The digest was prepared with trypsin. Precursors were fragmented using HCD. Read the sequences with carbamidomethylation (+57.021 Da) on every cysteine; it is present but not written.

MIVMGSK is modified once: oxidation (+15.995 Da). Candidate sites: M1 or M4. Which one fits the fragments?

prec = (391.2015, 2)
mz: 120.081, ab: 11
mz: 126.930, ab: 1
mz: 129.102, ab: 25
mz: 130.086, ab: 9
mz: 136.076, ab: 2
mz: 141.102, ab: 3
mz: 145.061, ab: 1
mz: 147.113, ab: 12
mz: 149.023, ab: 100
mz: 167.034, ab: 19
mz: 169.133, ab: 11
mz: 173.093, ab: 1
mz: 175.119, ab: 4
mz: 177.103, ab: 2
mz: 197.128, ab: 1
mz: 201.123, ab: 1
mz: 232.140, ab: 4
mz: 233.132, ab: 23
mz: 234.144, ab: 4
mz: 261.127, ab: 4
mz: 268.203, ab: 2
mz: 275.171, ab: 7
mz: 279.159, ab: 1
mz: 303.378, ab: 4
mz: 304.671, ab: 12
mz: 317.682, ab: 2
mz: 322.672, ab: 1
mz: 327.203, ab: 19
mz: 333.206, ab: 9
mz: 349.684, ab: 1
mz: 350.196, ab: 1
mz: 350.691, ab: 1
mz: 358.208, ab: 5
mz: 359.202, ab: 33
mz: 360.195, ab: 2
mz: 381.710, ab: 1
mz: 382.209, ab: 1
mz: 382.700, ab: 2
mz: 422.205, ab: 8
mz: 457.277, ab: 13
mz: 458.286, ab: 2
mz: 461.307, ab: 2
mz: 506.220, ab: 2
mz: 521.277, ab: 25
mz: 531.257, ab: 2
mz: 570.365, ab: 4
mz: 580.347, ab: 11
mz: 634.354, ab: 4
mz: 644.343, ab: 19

Take y4 at 422.205, y5 at 521.277 and y6 at 634.354: this evidence fits M1 and not M4. The site turns out to be M1: M[+15.9949]IVMGSK.

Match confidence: 98%
Assignments: {"359.202": "parent-CH4SO²⁺", "129.102": "y1-H2O", "521.277": "y5", "233.132": "a2", "147.113": "y1", "130.086": "y1-NH3", "422.205": "y4", "634.354": "y6", "234.144": "y2", "261.127": "b2", "360.195": "b3", "317.682": "y6²⁺", "197.128": "b2-CH4SO"}